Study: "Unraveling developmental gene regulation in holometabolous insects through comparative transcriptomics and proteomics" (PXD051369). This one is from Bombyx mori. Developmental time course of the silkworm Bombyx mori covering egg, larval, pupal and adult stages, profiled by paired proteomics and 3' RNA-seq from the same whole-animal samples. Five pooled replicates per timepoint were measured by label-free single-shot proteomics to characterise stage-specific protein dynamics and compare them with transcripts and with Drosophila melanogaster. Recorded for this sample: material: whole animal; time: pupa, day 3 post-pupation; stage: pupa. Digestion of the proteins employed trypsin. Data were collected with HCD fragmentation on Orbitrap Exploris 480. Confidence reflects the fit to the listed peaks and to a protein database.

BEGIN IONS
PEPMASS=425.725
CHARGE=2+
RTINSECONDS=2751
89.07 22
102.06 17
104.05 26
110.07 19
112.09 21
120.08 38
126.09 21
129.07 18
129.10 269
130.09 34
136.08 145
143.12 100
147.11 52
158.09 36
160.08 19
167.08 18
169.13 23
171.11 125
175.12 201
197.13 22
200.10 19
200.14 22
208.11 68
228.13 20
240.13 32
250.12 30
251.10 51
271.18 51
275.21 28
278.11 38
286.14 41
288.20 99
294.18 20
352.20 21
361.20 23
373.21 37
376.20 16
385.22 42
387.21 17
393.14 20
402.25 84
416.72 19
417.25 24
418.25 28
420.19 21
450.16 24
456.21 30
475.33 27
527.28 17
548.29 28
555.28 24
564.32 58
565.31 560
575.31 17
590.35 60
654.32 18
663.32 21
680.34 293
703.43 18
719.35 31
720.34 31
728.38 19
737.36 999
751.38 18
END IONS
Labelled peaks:
- 175.12: y1+ +R
- 288.20: y2+ +I
- 402.25: y3+ +N
- 565.31: y4+ +Y
- 680.34: y5+ +D
- 737.36: y6+ +G
- 171.11: b2+ +LG
- 286.14: b3+ +D
- 158.09: y1-NH3+
- 271.18: y2-NH3+
- 385.22: y3-NH3+
- 548.29: y4-NH3+
- 719.35: y6-H2O+
- 143.12: a2+
- 416.72: parent-H2O++
- 200.14: internal NI-CO
- 228.13: internal NI
- 250.12: internal YN-CO
- 278.11: internal YN
- 393.14: internal DYN
- 450.16: internal GDYN
- 112.09: immonium R-NH3
- 136.08: immonium Y
Candidate sequences: {"LGDYNIR": "99%"}
Mods: none | Monoisotopic mass: 849.4345 Da | Intensity explained: 69% | Bond coverage: 6 of 6 | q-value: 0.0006 | Precursor neutral mass: 849.435 Da